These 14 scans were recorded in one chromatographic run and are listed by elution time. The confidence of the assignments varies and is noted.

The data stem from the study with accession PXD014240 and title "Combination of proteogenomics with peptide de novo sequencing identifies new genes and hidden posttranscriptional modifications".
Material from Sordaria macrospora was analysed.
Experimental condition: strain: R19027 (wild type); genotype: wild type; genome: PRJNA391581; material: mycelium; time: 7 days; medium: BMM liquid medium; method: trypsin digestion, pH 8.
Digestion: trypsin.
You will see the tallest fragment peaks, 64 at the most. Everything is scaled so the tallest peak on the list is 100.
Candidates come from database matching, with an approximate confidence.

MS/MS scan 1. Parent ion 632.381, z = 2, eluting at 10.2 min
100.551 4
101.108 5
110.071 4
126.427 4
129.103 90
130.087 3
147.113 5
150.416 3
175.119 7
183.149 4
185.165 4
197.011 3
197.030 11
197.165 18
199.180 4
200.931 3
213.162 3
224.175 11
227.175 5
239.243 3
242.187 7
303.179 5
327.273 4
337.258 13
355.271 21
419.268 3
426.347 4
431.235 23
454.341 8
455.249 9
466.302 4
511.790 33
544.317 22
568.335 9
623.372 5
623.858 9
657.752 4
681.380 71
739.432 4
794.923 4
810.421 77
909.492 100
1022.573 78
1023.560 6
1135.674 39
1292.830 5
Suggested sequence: KLIVEHIQQR (99%)
From protein: 6-phosphofructo-2-kinase domain-containing protein (SMACR_02421, A0A8S8ZI60)
Fragment matches: 175.119 [y1]; 303.179 [y2]; 431.235 [y3]; 544.317 [y4]; 681.380 [y5]; 810.421 [y6]; 909.492 [y7]; 455.249 [y7^2]; 1022.573 [y8]; 511.790 [y8^2]; 1135.674 [y9]; 568.335 [y9^2]; 242.187 [b2]; 355.271 [b3]; 454.341 [b4]; 224.175 [b2-H2O]; 337.258 [b3-H2O]; 101.108 [a1]; 327.273 [a3]; 426.347 [a4]; 623.372 [parent-H2O^2]; 185.165 [internal-IV-CO]; 199.180 [internal-LI-CO]; 213.162 [internal-IV]; 227.175 [internal-LI]; 110.071 [imm. H]

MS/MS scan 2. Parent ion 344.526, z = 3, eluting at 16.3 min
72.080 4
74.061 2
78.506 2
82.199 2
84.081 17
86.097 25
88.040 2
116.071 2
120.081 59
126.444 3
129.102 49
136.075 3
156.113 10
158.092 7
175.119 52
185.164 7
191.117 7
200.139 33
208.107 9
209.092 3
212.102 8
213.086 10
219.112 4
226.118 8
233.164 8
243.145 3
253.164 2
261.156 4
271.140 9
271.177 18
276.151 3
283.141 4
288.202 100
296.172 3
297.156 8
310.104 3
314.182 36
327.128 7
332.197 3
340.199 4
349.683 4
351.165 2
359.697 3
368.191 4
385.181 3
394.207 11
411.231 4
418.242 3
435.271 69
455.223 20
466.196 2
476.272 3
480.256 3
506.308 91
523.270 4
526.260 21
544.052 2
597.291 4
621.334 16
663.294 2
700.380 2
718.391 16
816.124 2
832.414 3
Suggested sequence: AKNPDAFLR (98%)
From protein: CSN8/PSMD8/EIF3K domain-containing protein (SMACR_03534, A0A8S9A2V4)
Fragment matches: 175.119 [y1]; 288.202 [y2]; 435.271 [y3]; 506.308 [y4]; 621.334 [y5]; 718.391 [y6]; 359.697 [y6^2]; 200.139 [b2]; 314.182 [b3]; 411.231 [b4]; 526.260 [b5]; 158.092 [y1-NH3]; 271.177 [y2-NH3]; 418.242 [y3-NH3]; 700.380 [y6-H2O]; 296.172 [b3-H2O]; 297.156 [b3-NH3]; 394.207 [b4-NH3]; 191.117 [internal-AF-CO]; 212.102 [internal-NP]; 213.086 [internal-PD]; 219.112 [internal-AF]; 243.145 [internal-KN]; 327.128 [internal-NPD]; 332.197 [internal-AFL]; 340.199 [internal-KNP]; 455.223 [internal-KNPD]; 84.081 [imm. K-NH3]; 86.097 [imm. L/I]; 88.040 [imm. D]; 120.081 [imm. F]

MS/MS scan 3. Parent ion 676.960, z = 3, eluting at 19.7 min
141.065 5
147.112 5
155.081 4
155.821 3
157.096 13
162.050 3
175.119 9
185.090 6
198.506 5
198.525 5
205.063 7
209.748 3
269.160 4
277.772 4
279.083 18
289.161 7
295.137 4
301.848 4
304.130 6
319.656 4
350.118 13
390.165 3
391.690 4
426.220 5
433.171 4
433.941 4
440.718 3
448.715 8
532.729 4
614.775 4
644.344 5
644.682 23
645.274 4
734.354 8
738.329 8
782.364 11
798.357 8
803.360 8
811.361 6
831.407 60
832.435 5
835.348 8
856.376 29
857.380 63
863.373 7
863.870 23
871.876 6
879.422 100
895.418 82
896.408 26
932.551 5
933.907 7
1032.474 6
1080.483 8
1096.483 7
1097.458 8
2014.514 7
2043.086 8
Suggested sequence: VGM[Oxidation]GPSAADM[Oxidation]GGSPPMQHNR (80%); VGM[Oxidation]GPSAADMGGSPPM[Oxidation]QHNR (10%)
The site of the modification is ambiguous.
From protein: Chitin biosynthesis protein CHS5 (SMACR_05204, A0A8S8ZQU9)
Fragment matches under the best match: 175.119 [y1]; 289.161 [y2]; 426.220 [y3]; 782.364 [y6]; 391.690 [y6^2]; 879.422 [y7]; 1080.483 [y10]; 863.373 [y17^2]; 157.096 [b2]; 304.130 [b3]

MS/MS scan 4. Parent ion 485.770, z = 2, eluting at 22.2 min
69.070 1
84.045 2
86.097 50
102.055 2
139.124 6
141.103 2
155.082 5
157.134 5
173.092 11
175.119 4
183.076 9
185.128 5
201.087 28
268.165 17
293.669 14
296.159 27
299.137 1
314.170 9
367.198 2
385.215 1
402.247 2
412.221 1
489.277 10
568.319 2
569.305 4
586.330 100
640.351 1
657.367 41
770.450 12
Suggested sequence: EAIAPSNLR (99%)
From protein: Uncharacterized protein (SMACR_05001, A0A8S9A415)
Fragment matches: 175.119 [y1]; 402.247 [y3]; 489.277 [y4]; 586.330 [y5]; 293.669 [y5^2]; 657.367 [y6]; 770.450 [y7]; 201.087 [b2]; 314.170 [b3]; 568.319 [y5-H2O]; 569.305 [y5-NH3]; 183.076 [b2-H2O]; 296.159 [b3-H2O]; 367.198 [b4-H2O]; 102.055 [a1]; 173.092 [a2]; 157.134 [internal-AI-CO]; 185.128 [internal-AI]; 299.137 [internal-PSN]; 412.221 [internal-PSNL]; 84.045 [imm. E-H2O]; 86.097 [imm. L/I]

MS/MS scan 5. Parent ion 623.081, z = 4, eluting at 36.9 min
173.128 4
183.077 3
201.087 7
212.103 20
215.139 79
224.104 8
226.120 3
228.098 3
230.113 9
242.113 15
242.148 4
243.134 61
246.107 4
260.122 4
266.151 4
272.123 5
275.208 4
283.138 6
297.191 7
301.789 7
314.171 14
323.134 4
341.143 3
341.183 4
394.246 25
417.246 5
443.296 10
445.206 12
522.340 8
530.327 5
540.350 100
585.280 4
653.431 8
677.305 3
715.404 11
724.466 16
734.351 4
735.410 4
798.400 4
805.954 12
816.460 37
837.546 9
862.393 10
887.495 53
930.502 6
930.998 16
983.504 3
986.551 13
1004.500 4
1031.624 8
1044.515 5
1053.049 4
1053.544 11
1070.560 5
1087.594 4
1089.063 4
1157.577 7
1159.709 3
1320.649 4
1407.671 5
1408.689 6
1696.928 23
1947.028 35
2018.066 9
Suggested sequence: IEAASASYSSTFDKGHLALPPAKK (99%)
Fragment matches: 275.208 [y2]; 443.296 [y4]; 540.350 [y5]; 653.431 [y6]; 724.466 [y7]; 837.546 [y8]; 1031.624 [y10]; 1159.709 [y11]; 1696.928 [y16]; 930.502 [y17^2]; 1947.028 [y18]; 2018.066 [y19]; 1053.049 [y20^2]; 243.134 [b2]; 314.171 [b3]; 862.393 [b9-H2O]; 215.139 [a2]; 183.077 [internal-EA-H2O]; 201.087 [internal-EA]; 212.103 [internal-AAS-H2O]; 228.098 [internal-SAS-H2O]; 230.113 [internal-AAS]; 246.107 [internal-SAS]; 266.151 [internal-PPA]; 272.123 [internal-EAA]; 297.191 [internal-PAK]; 394.246 [internal-PPAK]

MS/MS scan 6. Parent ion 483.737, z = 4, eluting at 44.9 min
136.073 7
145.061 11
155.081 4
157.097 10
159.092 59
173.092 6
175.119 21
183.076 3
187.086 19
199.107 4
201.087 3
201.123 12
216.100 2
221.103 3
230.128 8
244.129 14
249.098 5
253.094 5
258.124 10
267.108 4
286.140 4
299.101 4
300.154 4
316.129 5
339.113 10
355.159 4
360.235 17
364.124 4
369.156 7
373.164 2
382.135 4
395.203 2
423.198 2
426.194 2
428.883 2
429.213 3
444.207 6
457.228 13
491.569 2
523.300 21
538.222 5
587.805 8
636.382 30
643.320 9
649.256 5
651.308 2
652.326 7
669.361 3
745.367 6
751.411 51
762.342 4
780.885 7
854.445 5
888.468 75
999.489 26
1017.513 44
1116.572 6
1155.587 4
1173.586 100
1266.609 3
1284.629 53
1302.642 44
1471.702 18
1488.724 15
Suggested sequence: SGVEAWEGVEHDLYGKR (99%)
From protein: PCL7 protein (SMACR_04538, A0A8S8ZL18)
Fragment matches: 175.119 [y1]; 360.235 [y3]; 523.300 [y4]; 636.382 [y5]; 751.411 [y6]; 888.468 [y7]; 1017.513 [y8]; 1116.572 [y9]; 1302.642 [y11]; 1488.724 [y12]; 145.061 [b2]; 244.129 [b3]; 444.207 [b5]; 1155.587 [y10-H2O]; 1284.629 [y11-H2O]; 1471.702 [y12-NH3]; 355.159 [b4-H2O]; 426.194 [b5-H2O]; 157.097 [internal-GV]; 173.092 [internal-EA-CO]; 183.076 [internal-EA-H2O]; 201.087 [internal-EA]; 230.128 [internal-AW-CO]; 249.098 [internal-EH-H2O]; 253.094 [internal-HD]; 258.124 [internal-AW]; 267.108 [internal-EH]; 286.140 [internal-GVE]; 300.154 [internal-VEA]; 316.129 [internal-WE]; 364.124 [internal-EHD-H2O]; 382.135 [internal-EHD]; 423.198 [internal-GVEH]; 136.073 [imm. Y]; 159.092 [imm. W]

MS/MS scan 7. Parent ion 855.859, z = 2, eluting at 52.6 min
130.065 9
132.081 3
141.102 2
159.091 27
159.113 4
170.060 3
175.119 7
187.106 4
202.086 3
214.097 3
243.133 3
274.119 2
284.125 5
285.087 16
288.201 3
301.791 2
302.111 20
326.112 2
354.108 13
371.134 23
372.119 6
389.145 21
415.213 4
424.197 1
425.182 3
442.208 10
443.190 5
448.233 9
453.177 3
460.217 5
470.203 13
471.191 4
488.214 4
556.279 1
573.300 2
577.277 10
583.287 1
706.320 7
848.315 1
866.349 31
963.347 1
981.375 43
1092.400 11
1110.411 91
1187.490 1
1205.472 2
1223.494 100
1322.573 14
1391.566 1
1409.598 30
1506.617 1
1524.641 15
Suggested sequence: WDSVIEDC[Carbamidomethyl]EEC[Carbamidomethyl]LR (99%)
From protein: E3 ubiquitin-protein ligase CHIP (SMACR_01151, A0A8S8ZLR8)
Fragment matches: 175.119 [y1]; 288.201 [y2]; 448.233 [y3]; 577.277 [y4]; 706.320 [y5]; 866.349 [y6]; 981.375 [y7]; 1110.411 [y8]; 1223.494 [y9]; 1322.573 [y10]; 1409.598 [y11]; 1524.641 [y12]; 302.111 [b2]; 389.145 [b3]; 488.214 [b4]; 1092.400 [y8-H2O]; 1205.472 [y9-H2O]; 1506.617 [y12-H2O]; 371.134 [b3-H2O]; 470.203 [b4-H2O]; 583.287 [b5-H2O]; 274.119 [a2]; 460.217 [a4]; 159.113 [internal-SV-CO]; 187.106 [internal-SV]; 243.133 [internal-IE]; 159.091 [imm. W]

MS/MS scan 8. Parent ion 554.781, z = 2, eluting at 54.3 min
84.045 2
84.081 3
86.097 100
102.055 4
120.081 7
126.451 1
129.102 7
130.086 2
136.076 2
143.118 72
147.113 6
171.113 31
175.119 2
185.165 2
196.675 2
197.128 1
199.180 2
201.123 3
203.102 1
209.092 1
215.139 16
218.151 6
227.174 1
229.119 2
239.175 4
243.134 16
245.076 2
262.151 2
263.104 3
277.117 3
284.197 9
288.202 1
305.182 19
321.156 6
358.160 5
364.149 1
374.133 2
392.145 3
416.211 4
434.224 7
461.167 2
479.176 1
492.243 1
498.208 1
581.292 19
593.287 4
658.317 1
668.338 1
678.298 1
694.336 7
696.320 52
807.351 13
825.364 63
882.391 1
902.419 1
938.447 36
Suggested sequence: GLLEDFESAK (99%)
From protein: cysteine--tRNA ligase (SMACR_03362, A0A8S8ZV43)
Fragment matches: 147.113 [y1]; 218.151 [y2]; 305.182 [y3]; 434.224 [y4]; 581.292 [y5]; 696.320 [y6]; 825.364 [y7]; 938.447 [y8]; 171.113 [b2]; 284.197 [b3]; 129.102 [y1-H2O]; 130.086 [y1-NH3]; 201.123 [y2-NH3]; 416.211 [y4-H2O]; 807.351 [y7-H2O]; 143.118 [a2]; 199.180 [internal-LL-CO]; 215.139 [internal-LE-CO]; 227.174 [internal-LL]; 243.134 [internal-LE]; 245.076 [internal-ED]; 263.104 [internal-DF]; 277.117 [internal-FE]; 358.160 [internal-LED]; 364.149 [internal-FES]; 374.133 [internal-EDF-H2O]; 392.145 [internal-EDF]; 479.176 [internal-DFES]; 84.045 [imm. E-H2O]; 84.081 [imm. K-NH3]; 86.097 [imm. L/I]; 102.055 [imm. E]; 120.081 [imm. F]

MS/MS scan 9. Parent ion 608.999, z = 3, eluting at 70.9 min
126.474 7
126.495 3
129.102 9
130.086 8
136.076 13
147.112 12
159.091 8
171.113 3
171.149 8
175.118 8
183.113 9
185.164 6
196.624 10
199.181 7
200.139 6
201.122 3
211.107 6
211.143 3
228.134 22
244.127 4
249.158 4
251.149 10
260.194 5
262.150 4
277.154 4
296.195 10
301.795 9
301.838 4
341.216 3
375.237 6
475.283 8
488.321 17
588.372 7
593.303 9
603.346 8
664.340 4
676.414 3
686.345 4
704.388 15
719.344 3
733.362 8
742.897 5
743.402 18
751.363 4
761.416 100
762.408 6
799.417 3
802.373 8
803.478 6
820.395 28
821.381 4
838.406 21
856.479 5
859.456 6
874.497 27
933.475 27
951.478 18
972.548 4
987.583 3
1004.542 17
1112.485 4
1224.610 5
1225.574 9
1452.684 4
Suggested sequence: LHLNDASSLLGTDLLSR (99%)
From protein: Uncharacterized protein (SMACR_08204, A0A8S8ZES2)
Fragment matches: 175.118 [y1]; 262.150 [y2]; 375.237 [y3]; 488.321 [y4]; 603.346 [y5]; 704.388 [y6]; 761.416 [y7]; 874.497 [y8]; 987.583 [y9]; 251.149 [b2]; 593.303 [b5]; 664.340 [b6]; 751.363 [b7]; 838.406 [b8]; 951.478 [b9]; 743.402 [y7-H2O]; 856.479 [y8-H2O]; 733.362 [b7-H2O]; 820.395 [b8-H2O]; 821.381 [b8-NH3]; 933.475 [b9-H2O]; 171.113 [internal-LG]; 183.113 [internal-SL-H2O]; 200.139 [internal-LN-CO]; 201.122 [internal-SL]; 228.134 [internal-LN]

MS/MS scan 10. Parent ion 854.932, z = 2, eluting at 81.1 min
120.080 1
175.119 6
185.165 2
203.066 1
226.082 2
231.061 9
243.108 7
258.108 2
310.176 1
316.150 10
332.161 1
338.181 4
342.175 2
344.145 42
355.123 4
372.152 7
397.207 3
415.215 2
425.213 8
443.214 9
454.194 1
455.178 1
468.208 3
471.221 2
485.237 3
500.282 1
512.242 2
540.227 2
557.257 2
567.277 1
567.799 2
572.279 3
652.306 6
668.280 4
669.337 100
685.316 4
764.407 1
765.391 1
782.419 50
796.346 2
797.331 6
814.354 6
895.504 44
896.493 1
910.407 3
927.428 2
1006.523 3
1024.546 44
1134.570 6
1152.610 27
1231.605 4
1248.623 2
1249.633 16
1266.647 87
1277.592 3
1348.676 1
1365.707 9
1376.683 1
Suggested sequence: DDLVNQEILPFSYR (99%)
From protein: RSC complex subunit Rsc7 (SMACR_02795, A0A8S9A1W3)
Fragment matches: 175.119 [y1]; 338.181 [y2]; 425.213 [y3]; 572.279 [y4]; 669.337 [y5]; 782.419 [y6]; 895.504 [y7]; 1024.546 [y8]; 1152.610 [y9]; 1266.647 [y10]; 1365.707 [y11]; 231.061 [b2]; 344.145 [b3]; 443.214 [b4]; 557.257 [b5]; 685.316 [b6]; 814.354 [b7]; 652.306 [y5-NH3]; 764.407 [y6-H2O]; 765.391 [y6-NH3]; 567.799 [y9-H2O^2]; 1249.633 [y10-NH3]; 1348.676 [y11-NH3]; 540.227 [b5-NH3]; 796.346 [b7-H2O]; 797.331 [b7-NH3]; 910.407 [b8-NH3]; 203.066 [a2]; 316.150 [a3]; 415.215 [a4]; 243.108 [internal-NQ]; 258.108 [internal-QE]; 332.161 [internal-PFS]; 342.175 [internal-VNQ]; 372.152 [internal-NQE]; 471.221 [internal-VNQE]; 485.237 [internal-NQEI]; 120.080 [imm. F]

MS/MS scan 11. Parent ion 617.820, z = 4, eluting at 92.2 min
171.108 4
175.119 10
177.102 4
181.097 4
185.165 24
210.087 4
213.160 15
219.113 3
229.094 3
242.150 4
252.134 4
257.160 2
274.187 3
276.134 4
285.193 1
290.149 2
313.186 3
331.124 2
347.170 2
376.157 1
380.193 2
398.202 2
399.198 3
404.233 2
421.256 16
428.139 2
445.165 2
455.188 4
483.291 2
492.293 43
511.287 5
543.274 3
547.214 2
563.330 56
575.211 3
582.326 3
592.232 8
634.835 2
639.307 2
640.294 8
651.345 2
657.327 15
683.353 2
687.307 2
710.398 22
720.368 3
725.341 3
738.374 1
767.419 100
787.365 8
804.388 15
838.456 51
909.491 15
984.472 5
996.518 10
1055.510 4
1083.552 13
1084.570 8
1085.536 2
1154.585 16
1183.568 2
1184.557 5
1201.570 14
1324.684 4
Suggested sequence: IVSENNFPTAAGLASSAAGFAAFVR (99%)
From protein: Diphosphomevalonate decarboxylase (SMACR_03607, A0A8S8ZZ78)
Fragment matches: 175.119 [y1]; 274.187 [y2]; 421.256 [y3]; 492.293 [y4]; 563.330 [y5]; 710.398 [y6]; 767.419 [y7]; 838.456 [y8]; 909.491 [y9]; 996.518 [y10]; 1083.552 [y11]; 1154.585 [y12]; 1324.684 [y14]; 213.160 [b2]; 543.274 [b5]; 657.327 [b6]; 804.388 [b7]; 1201.570 [b12]; 257.160 [y2-NH3]; 404.233 [y3-NH3]; 639.307 [b6-H2O]; 640.294 [b6-NH3]; 787.365 [b7-NH3]; 984.472 [b9-H2O]; 1055.510 [b10-H2O]; 1183.568 [b12-H2O]; 1184.557 [b12-NH3]; 185.165 [a2]; 219.113 [internal-FA]; 229.094 [internal-NN]; 242.150 [internal-AGL]; 276.134 [internal-AGF]; 290.149 [internal-FAA]; 313.186 [internal-AAGL]; 331.124 [internal-SEN]; 347.170 [internal-AAGF]; 398.202 [internal-PTAAG]; 445.165 [internal-SENN]; 511.287 [internal-PTAAGL]

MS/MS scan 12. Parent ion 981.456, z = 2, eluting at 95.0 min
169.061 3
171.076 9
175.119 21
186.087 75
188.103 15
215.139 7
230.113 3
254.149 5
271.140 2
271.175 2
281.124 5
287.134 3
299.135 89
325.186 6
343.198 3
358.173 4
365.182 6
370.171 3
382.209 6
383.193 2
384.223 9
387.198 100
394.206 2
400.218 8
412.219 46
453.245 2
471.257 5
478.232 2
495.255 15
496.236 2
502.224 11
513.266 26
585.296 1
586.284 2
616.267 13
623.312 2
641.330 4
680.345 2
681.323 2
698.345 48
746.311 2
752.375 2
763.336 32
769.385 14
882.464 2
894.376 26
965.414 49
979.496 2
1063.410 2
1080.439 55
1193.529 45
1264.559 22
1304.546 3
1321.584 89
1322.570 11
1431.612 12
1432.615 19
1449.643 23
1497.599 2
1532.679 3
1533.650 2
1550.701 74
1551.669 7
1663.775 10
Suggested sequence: [Acetyl]-AGQITQGALDAMFNDPDR (99%)
From protein: Replication protein A subunit (SMACR_03113, A0A8S9A2D6)
Fragment matches: 175.119 [y1]; 387.198 [y3]; 502.224 [y4]; 616.267 [y5]; 763.336 [y6]; 894.376 [y7]; 965.414 [y8]; 1080.439 [y9]; 1193.529 [y10]; 1264.559 [y11]; 1321.584 [y12]; 1449.643 [y13]; 1550.701 [y14]; 1663.775 [y15]; 171.076 [b2]; 299.135 [b3]; 412.219 [b4]; 513.266 [b5]; 641.330 [b6]; 698.345 [b7]; 769.385 [b8]; 882.464 [b9]; 370.171 [y3-NH3]; 746.311 [y6-NH3]; 1063.410 [y9-NH3]; 1304.546 [y12-NH3]; 1432.615 [y13-NH3]; 1532.679 [y14-H2O]; 1533.650 [y14-NH3]; 281.124 [b3-H2O]; 394.206 [b4-H2O]; 495.255 [b5-H2O]; 496.236 [b5-NH3]; 623.312 [b6-H2O]; 681.323 [b7-NH3]; 271.140 [a3]; 384.223 [a4]; 186.087 [internal-GQ]; 215.139 [internal-IT]; 230.113 [internal-TQ]; 287.134 [internal-TQG]; 325.186 [internal-QIT-H2O]; 343.198 [internal-QIT]; 358.173 [internal-TQGA]; 400.218 [internal-GQIT]; 471.257 [internal-QITQ]

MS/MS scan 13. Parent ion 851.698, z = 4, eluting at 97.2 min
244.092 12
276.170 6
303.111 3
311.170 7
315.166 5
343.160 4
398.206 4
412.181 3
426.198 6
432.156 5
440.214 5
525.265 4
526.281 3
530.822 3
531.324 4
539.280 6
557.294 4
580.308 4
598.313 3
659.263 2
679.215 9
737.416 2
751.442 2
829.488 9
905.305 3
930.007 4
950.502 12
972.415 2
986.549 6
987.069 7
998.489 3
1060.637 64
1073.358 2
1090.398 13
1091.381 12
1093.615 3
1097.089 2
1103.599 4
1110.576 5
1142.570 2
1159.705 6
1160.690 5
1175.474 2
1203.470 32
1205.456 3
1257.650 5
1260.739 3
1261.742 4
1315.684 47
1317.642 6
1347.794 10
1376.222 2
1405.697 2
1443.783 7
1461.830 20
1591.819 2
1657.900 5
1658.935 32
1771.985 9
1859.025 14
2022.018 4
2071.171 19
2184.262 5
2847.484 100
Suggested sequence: DAGVTLPPLGQYAVGNLFFKPDLETLQESKR (60%); another sequence or form (40%)
Fragment matches: 1103.599 [y9]; 1315.684 [y11]; 1443.783 [y12]; 2847.484 [y25]; 244.092 [b3]; 343.160 [b4]; 557.294 [b6]; 315.166 [y5-H2O^2]; 426.198 [b5-H2O]; 539.280 [b6-H2O]; 1142.570 [b22-NH3^2]

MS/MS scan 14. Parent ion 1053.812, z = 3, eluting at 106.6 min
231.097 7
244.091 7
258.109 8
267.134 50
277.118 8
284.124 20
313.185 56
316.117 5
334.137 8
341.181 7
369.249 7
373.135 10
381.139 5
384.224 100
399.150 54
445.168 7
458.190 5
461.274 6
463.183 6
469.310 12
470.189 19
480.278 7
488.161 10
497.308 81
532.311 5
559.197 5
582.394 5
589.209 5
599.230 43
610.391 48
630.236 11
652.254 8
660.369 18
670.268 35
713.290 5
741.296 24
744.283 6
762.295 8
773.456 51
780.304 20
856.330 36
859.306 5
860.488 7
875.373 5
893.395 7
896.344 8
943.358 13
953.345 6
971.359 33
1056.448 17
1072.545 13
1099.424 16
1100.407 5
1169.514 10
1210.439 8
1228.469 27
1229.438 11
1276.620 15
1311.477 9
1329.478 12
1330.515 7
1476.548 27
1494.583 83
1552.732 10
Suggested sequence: AIQAILYSTEEGFEIPDADAEAADDQETF (90%)
From protein: EB1 C-terminal domain-containing protein (SMACR_06655, A0A8S8ZU95)
Fragment matches: 267.134 [y2]; 1494.583 [y14]; 313.185 [b3]; 384.224 [b4]; 497.308 [b5]; 610.391 [b6]; 773.456 [b7]; 860.488 [b8]; 480.278 [b5-NH3]; 469.310 [a5]; 582.394 [a6]; 231.097 [internal-TE]; 244.091 [internal-DQ]; 258.109 [internal-QE]; 277.118 [internal-FE]; 284.124 [internal-PDA]; 334.137 [internal-EGF]; 373.135 [internal-DQE]; 399.150 [internal-PDAD]; 461.274 [internal-AILY]; 463.183 [internal-EEGF]; 470.189 [internal-PDADA]; 488.161 [internal-DDQE]; 599.230 [internal-PDADAE]